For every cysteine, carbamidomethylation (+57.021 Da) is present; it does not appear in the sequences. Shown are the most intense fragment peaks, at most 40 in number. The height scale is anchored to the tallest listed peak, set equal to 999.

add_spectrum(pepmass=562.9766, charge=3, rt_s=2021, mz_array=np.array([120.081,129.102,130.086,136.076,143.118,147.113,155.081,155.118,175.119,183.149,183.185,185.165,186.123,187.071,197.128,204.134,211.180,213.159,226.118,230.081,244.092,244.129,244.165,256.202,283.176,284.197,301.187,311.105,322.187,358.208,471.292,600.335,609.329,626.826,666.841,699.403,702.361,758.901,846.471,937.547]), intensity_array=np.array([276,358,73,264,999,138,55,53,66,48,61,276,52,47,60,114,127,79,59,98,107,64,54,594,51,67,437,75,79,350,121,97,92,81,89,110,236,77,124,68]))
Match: LVYM[Oxidation]NLSVLHSLPGK
Match probability: 0.90
Mods: oxidation on M4
Precursor mass error: -5.6 ppm
Backbone bonds with an ion: 5 of 14
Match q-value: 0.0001
From protein: 3-dehydroquinate synthase (aroB, C7GEB2)
Taxon: Roseburia intestinalis
Neutral mass: 1685.908 Da
What each peak is: [(147.113, "y1"), (204.134, "y2"), (301.187, "y3"), (937.547, "y9"), (213.159, "b2"), (129.102, "y1-H2O"), (130.086, "y1-NH3"), (186.123, "y2-H2O"), (283.176, "y3-H2O"), (358.208, "b3-H2O"), (185.165, "a2"), (136.076, "immonium Y")]

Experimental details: Material from Roseburia intestinalis L1-82 was analysed. The sample: strain: L1-82; genome: PRJNA30005; medium: YCFA with 0.5% glucose; time: mid-exponential phase. Digestion of the proteins employed trypsin. Fragmentation was carried out by HCD, with Q Exactive as the instrument.